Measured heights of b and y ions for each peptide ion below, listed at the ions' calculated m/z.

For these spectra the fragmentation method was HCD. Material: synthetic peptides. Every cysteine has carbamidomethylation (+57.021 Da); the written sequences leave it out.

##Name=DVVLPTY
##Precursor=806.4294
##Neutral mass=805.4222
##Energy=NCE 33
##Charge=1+
• 182.081 → 3 y(1)+
• 215.103 → 64 b(2)+
• 283.129 → 26 y(2)+
• 314.171 → 74 b(3)+
• 380.182 → 100 y(3)+
• 427.255 → 4 b(4)+
• 493.266 → 13 y(4)+

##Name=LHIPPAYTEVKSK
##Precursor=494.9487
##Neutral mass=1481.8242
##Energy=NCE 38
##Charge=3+
• 147.113 → 22 y(1)+
• 234.145 → 28 y(2)+
• 251.150 → 100 b(2)+
• 362.240 → 23 y(3)+
• 364.234 → 76 b(3)+
• 461.308 → 24 y(4)+
• 511.779 → 8 y(9)++
• 560.306 → 17 y(10)++
• 590.351 → 15 y(5)+
• 629.377 → 20 b(6)+
• 691.398 → 26 y(6)+
• 792.440 → 5 b(7)+
• 854.462 → 12 y(7)+
• 925.499 → 7 y(8)+
• 1022.552 → 10 y(9)+

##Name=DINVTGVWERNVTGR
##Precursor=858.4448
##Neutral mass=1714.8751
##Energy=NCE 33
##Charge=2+
• 175.119 → 15 y(1)+
• 229.118 → 15 b(2)+
• 343.161 → 31 b(3)+
• 800.931 → 100 y(14)++

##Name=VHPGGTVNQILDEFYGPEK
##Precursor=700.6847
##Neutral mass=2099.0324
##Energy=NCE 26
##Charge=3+
• 147.113 → 4 y(1)+
• 237.135 → 21 b(2)+
• 324.677 → 1 b(7)++
• 373.208 → 9 y(3)+
• 381.698 → 14 b(8)++
• 430.230 → 28 y(4)+
• 445.728 → 59 b(9)++
• 502.270 → 20 b(10)++
• 549.278 → 14 b(6)+
• 558.812 → 2 b(11)++
• 593.293 → 15 y(5)+
• 616.325 → 6 b(12)++
• 648.346 → 19 b(7)+
• 680.846 → 6 b(13)++
• 740.361 → 22 y(6)+
• 754.381 → 2 b(14)++
• 762.389 → 15 b(8)+
• 869.404 → 21 y(7)+
• 890.448 → 68 b(9)+
• 932.460 → 15 y(17)++
• 984.431 → 71 y(8)+
• 1003.532 → 24 b(10)+
• 1097.515 → 100 y(9)+
• 1210.599 → 16 y(10)+